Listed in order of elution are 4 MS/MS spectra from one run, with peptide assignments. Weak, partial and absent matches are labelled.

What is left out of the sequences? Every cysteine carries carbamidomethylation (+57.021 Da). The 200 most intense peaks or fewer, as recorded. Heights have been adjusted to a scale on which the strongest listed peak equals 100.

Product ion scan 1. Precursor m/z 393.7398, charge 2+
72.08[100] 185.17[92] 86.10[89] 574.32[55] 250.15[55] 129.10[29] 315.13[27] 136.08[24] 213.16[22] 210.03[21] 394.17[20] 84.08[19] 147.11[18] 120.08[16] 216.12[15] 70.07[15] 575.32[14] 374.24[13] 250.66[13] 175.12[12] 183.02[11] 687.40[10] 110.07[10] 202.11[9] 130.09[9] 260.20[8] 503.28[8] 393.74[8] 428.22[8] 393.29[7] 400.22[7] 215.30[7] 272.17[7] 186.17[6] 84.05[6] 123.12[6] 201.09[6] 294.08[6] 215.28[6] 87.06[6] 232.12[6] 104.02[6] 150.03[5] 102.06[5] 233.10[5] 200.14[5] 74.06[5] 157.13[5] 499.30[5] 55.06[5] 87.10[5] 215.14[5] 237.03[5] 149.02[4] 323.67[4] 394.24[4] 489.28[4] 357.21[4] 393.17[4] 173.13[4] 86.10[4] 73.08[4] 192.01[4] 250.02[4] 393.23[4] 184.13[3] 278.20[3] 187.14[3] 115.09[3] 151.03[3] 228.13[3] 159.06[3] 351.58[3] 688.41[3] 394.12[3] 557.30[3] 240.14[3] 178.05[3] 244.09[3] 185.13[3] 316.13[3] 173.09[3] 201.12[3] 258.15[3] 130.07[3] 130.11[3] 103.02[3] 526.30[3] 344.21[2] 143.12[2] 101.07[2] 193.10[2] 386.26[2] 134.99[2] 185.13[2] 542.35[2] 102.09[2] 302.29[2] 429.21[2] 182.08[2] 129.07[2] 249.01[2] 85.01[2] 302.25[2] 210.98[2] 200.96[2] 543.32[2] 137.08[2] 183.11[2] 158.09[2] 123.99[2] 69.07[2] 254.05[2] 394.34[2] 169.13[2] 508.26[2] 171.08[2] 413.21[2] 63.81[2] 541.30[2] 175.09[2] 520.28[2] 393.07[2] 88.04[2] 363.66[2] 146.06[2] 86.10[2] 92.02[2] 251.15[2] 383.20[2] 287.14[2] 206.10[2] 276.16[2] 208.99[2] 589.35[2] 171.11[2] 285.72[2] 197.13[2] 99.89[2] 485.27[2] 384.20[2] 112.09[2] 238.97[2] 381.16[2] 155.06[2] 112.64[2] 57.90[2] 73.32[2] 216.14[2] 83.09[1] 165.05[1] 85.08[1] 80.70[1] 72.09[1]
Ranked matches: {"VLAEINK": "70%"}
Fragment assignments:
| m/z | ion |
|---|---|
| 72.08 | imm V |
| 73.08 | imm V 13C |
| 84.05 | imm E-H2O |
| 84.08 | imm K-NH3 |
| 85.08 | imm K-NH3 13C |
| 86.10 | imm L/I |
| 87.06 | imm N |
| 102.06 | imm E |
| 129.10 | y1-H2O |
| 130.09 | y1-NH3 |
| 130.11 | y1-H2O 13C |
| 147.11 | y1 |
| 157.13 | int(LA-CO) |
| 173.09 | int(AE-CO) |
| 185.13 | int(LA) |
| 185.17 | a2 |
| 186.17 | a2 13C |
| 200.14 | int(IN-CO) |
| 201.09 | int(AE) |
| 213.16 | b2 |
| 228.13 | int(IN) |
| 344.21 | y6 2+ |
| 357.21 | y3-NH3 |
| 374.24 | y3 |
| 393.74 | prec 2+ |
| 428.22 | int(AEIN) |
| 485.27 | y4-H2O |
| 503.28 | y4 |
| 557.30 | y5-NH3 |
| 574.32 | y5 |
| 575.32 | y5 13C |
| 687.40 | y6 |
| 688.41 | y6 13C |

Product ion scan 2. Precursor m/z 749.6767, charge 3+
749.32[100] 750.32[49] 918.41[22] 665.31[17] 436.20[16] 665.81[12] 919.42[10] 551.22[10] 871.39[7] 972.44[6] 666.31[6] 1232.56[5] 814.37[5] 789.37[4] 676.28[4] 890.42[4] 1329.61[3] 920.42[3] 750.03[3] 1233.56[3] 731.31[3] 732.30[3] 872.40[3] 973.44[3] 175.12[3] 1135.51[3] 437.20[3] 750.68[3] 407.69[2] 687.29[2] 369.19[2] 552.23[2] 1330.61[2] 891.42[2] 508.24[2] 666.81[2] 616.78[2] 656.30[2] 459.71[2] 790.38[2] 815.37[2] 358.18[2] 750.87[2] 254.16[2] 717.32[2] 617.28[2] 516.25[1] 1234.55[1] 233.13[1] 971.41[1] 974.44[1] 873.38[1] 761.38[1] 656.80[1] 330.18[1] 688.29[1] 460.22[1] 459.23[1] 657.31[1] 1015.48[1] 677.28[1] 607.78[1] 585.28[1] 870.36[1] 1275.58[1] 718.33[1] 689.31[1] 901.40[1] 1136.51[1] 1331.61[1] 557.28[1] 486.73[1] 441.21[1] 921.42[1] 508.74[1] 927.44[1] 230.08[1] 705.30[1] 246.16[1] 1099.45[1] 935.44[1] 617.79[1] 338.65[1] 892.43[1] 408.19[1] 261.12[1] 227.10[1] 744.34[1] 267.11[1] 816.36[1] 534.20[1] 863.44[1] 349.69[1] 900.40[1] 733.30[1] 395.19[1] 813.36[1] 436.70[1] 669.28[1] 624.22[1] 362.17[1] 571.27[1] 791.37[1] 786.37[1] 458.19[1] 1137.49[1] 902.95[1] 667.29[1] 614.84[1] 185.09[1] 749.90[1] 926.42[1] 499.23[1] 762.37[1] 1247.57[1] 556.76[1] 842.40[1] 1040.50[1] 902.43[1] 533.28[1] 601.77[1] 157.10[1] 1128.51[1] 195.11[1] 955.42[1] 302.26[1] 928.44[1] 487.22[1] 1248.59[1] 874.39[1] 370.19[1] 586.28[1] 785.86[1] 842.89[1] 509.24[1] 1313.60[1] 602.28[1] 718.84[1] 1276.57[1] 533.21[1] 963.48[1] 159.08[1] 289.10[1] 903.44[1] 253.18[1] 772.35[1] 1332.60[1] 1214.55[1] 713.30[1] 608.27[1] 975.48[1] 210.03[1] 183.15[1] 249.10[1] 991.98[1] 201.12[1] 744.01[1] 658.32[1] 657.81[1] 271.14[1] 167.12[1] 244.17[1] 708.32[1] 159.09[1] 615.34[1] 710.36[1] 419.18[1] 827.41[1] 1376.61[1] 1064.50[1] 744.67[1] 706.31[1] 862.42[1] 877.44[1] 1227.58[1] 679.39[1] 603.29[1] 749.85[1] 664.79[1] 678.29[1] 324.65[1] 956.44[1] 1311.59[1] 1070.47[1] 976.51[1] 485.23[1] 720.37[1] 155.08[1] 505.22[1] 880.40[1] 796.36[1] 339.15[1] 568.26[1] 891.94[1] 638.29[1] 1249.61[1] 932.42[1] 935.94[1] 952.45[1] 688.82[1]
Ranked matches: no reliable match

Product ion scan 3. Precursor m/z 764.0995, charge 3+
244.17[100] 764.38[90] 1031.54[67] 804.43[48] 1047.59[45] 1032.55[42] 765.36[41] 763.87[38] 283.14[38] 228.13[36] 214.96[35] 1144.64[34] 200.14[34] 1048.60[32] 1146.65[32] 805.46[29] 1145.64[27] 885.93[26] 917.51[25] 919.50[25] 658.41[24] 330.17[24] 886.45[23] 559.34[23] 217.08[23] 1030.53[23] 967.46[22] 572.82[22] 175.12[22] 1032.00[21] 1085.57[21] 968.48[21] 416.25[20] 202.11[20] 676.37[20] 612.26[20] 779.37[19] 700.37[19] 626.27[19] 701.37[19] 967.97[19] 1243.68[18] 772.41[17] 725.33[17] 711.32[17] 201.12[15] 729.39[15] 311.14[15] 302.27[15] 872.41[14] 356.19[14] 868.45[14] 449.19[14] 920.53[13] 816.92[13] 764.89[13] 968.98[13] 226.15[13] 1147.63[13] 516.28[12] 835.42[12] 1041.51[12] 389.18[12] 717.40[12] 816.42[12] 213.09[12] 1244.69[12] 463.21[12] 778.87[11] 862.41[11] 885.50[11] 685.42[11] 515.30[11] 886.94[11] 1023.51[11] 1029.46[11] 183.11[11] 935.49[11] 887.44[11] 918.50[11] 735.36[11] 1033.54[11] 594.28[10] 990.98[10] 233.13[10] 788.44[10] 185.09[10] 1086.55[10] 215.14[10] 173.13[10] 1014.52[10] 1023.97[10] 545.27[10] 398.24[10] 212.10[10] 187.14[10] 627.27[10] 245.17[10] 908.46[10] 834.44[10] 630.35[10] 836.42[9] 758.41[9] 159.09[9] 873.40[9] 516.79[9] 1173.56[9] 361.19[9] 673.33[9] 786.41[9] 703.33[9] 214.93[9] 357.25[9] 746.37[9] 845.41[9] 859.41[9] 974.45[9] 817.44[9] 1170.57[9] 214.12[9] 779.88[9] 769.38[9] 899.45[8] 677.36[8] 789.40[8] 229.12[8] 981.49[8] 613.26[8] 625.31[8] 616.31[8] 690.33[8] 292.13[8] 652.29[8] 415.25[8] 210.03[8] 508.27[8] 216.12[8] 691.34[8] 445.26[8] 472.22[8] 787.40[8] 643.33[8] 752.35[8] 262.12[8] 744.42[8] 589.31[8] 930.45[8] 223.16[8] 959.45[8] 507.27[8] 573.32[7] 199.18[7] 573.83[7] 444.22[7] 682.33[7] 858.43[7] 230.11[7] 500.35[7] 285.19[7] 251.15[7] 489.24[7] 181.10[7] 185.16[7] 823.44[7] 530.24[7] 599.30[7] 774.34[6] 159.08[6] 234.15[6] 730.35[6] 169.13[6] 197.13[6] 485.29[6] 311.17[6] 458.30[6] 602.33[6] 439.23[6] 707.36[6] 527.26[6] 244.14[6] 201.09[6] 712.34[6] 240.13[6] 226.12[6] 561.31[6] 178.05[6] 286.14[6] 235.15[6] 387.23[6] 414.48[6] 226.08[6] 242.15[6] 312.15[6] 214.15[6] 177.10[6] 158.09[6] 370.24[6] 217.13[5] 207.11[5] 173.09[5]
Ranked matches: unassigned

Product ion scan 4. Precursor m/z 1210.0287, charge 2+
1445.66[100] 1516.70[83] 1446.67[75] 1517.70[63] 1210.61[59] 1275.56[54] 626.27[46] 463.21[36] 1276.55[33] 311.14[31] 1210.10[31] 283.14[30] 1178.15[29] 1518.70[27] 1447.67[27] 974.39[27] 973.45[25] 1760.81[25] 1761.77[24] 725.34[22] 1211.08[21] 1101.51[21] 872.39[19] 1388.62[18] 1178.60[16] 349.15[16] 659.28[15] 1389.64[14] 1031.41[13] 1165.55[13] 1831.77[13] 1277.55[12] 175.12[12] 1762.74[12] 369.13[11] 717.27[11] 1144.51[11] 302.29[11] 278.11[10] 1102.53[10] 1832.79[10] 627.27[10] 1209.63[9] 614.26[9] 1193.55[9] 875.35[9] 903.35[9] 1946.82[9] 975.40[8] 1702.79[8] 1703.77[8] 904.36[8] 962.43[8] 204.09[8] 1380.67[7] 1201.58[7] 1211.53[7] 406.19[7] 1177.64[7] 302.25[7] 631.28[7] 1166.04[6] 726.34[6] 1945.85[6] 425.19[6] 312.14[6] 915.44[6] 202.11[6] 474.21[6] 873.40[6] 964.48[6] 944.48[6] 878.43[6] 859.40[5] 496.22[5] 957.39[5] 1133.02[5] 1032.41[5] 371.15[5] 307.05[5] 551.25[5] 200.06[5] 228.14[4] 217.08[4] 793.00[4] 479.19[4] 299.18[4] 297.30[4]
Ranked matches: {"R[Methyl]DNNETSDSIEIGNNDNNNNR": "40%"}
Fragment assignments:
| m/z | ion |
|---|---|
| 175.12 | y1 |
| 496.22 | b4-H2O |
| 614.26 | y5-NH3 |
| 631.28 | y5 |
| 957.39 | y8-NH3 |
| 974.39 | y8 |
| 975.40 | y8 13C |
| 1031.41 | y9 |
| 1032.41 | y9 13C |
| 1144.51 | y10 |
| 1275.56 | b11 |
| 1388.62 | b12 |
| 1445.66 | b13 |
| 1446.67 | b13 13C |
| 1447.67 | b13 13C2 |

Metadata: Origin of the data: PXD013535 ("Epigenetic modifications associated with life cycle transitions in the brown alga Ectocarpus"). Organism(s): Ectocarpus siliculosus. Conditions of this sample: strain: Ec32; material: histones from isolated nuclei; extract: acid-extracted histones, SDS-PAGE gel band, protease digest. Digestion protease: trypsin. Instrument: Q Exactive HF-X, HCD.